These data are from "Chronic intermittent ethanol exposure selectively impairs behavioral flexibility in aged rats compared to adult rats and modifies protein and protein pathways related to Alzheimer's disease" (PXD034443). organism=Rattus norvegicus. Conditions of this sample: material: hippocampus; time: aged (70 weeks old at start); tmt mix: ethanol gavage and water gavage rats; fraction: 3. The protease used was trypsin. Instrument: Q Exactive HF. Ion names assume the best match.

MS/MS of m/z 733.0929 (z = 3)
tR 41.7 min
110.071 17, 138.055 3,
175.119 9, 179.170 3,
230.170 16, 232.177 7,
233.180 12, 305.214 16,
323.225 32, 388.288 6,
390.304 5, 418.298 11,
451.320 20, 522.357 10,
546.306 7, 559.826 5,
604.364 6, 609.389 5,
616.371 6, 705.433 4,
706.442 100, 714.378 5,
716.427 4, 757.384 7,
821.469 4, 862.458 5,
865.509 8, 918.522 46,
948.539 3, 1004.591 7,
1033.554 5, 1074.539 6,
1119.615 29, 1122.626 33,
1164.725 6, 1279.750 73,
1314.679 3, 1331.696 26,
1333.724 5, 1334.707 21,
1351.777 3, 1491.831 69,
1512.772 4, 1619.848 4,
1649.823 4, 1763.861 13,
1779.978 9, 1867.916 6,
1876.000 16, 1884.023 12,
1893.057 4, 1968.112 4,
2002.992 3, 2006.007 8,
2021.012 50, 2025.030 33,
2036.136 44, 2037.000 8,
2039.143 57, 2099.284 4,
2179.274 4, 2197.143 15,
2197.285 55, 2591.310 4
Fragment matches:
451.32: y_1 +K(+304.21)
522.36: y_2 +A
609.39: y_3 +S
706.44: y_4 +P
821.47: y_5 +D
918.52: y_6 +P
1033.55: y_7 +D
1779.98: y_11
418.30: b_1 +(+304.21)-L
604.36: b_3 +GE
1164.73: b_5 +QK(+304.21)
1279.75: b_6 +D
1491.83: b_8 +PD
390.30: a_1
305.21: cleaved tag
Hits:
  (+304.21)-LGEQK(+304.21)DPDPSAK(+304.21) | almost certain, 99%
Mods: a TMTpro tag on the N-terminus, a TMTpro tag on K5 and a TMTpro tag on K12
Monoisotopic mass: 2196.2572 Da
Precursor error: -0.1 ppm
Matched intensity: 37%
Bond coverage: 9 of 11
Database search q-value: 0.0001
Measured neutral mass: 2196.257 Da
Residues whose order the peaks leave open: G2-E3, Q4-K5